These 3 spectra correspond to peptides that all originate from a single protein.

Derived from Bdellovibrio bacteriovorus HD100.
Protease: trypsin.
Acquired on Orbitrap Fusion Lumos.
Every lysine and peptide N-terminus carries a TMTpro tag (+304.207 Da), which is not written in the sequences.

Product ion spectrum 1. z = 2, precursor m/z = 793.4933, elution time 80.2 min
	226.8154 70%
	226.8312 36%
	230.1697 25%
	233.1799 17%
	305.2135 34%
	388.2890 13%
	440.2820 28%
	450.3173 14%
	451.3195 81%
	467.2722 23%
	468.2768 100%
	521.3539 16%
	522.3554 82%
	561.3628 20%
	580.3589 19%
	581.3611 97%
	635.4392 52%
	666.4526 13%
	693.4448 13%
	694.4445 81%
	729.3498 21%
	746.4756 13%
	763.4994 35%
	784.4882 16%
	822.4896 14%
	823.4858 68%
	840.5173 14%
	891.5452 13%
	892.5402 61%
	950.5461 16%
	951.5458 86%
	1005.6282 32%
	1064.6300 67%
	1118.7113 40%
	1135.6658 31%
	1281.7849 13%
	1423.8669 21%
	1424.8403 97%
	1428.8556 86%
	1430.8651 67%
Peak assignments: y1 (451.3195); y2 (522.3554); y3 (635.4392); y4 (763.4994); y5 (892.5402); y6 (1005.6282); y7 (1118.7113); b1 (468.2768); b2 (581.3611); b3 (694.4445); b4 (823.4858); b5 (951.5458); b6 (1064.6300); b7 (1135.6658); y4-NH3 (746.4756); a1 (440.2820); a3 (666.4526); parent-H2O++ (784.4882); whole tag (305.2135)
ID: YLIEQLAK
Reliability: very high, 99%
Other candidates: n/a

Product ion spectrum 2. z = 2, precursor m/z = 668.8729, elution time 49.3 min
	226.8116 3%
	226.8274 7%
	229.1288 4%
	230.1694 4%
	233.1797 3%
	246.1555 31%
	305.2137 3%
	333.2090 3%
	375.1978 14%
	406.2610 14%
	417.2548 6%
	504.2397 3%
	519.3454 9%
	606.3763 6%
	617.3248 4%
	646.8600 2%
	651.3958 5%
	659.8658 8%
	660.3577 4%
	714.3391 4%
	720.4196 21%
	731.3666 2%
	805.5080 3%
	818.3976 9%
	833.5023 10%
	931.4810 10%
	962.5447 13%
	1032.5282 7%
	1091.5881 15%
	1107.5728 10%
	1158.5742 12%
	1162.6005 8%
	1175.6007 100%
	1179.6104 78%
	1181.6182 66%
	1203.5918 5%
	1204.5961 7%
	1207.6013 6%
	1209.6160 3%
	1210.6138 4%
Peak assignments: y2 (246.1555); y3 (375.1978); y4 (504.2397); y5 (617.3248); y6 (731.3666); y7 (818.3976); y8 (931.4810); b1 (406.2610); b2 (519.3454); b3 (606.3763); b4 (720.4196); b5 (833.5023); b6 (962.5447); b7 (1091.5881); y2-NH3 (229.1288); y6-NH3 (714.3391); a5 (805.5080); parent-H2O++ (659.8658); parent-NH3++ (660.3577); whole tag (305.2137)
ID: TISNLEEAR
Reliability: very high, 99%
Other candidates: n/a

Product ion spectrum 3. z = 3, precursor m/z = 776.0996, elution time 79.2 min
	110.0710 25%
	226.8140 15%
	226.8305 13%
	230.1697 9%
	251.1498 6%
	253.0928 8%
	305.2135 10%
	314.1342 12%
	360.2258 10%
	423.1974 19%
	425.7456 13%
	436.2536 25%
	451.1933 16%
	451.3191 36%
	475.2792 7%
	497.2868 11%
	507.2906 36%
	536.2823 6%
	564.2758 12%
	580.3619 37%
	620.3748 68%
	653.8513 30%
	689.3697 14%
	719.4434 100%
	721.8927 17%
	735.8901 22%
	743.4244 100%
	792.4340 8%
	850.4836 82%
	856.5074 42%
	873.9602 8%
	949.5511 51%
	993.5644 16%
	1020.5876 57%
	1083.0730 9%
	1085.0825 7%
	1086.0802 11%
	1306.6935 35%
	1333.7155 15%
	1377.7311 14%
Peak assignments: y1 (451.3191); y2 (580.3619); y3 (743.4244); y4 (856.5074); y5 (993.5644); y5++ (497.2868); y8 (1306.6935); y8++ (653.8513); y9 (1377.7311); y9++ (689.3697); b1 (436.2536); b2 (507.2906); b3 (620.3748); b4 (719.4434); b5 (850.4836); b6 (949.5511); b7 (1020.5876); b10 (1333.7155); b11++ (735.8901); b12++ (792.4340); b13++ (873.9602); int HL (251.1498); int DH (253.0928); int PTD (314.1342); int PTDH (451.1933); int PTDHL (564.2758); Imm-H (110.0710); whole tag (305.2135)
ID: MAIVMVAPTDHLYEK
Reliability: very high, 99%
Other candidates: n/a

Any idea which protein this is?
Glutamine--fructose-6-phosphate aminotransferase [isomerizing] (glmS, Q6MHW0).

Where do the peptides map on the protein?
YLIEQLAK (332-339), MAIVMVAPTDHLYEK (534-548), TISNLEEAR (549-557).

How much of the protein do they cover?
They cover 32 of 628 residues (5%).